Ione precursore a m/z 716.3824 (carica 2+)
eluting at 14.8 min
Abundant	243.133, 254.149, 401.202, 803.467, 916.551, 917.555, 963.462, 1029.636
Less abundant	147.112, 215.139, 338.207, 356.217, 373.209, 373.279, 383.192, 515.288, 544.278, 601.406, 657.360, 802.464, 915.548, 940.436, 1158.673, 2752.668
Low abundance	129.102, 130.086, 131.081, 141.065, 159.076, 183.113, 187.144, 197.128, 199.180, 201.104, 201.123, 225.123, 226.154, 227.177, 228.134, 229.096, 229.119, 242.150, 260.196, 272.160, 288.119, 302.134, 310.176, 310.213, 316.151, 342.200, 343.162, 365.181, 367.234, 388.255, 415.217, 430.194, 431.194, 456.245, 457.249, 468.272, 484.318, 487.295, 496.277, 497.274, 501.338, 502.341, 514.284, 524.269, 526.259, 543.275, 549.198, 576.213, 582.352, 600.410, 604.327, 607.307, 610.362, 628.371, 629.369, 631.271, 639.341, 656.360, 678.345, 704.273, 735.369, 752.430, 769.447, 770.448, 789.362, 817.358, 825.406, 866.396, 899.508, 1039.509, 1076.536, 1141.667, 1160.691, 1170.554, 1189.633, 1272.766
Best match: EILLPMMTDQLK (confidence 99%)
PTMs: none | Monoisotopic mass: 1430.7513 Da | Matched intensity: 28% | Bond coverage: 8 of 11
Peak assignments:
129.102: y1-H2O
130.086: y1-NH3
147.112: y1
215.139: a2
225.123: b2-H2O
243.133: b2
260.196: y2
338.207: b3-H2O
356.217: b3
388.255: y3
576.213: PMMTD internal
604.327: y5
704.273: PMMTDQ internal
735.369: y6
963.462: y8
1076.536: y9
1189.633: y10

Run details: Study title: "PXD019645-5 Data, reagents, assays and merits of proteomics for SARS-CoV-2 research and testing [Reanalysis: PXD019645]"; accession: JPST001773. Digestion: trypsin. For these measurements the instrument was Orbitrap Fusion Lumos.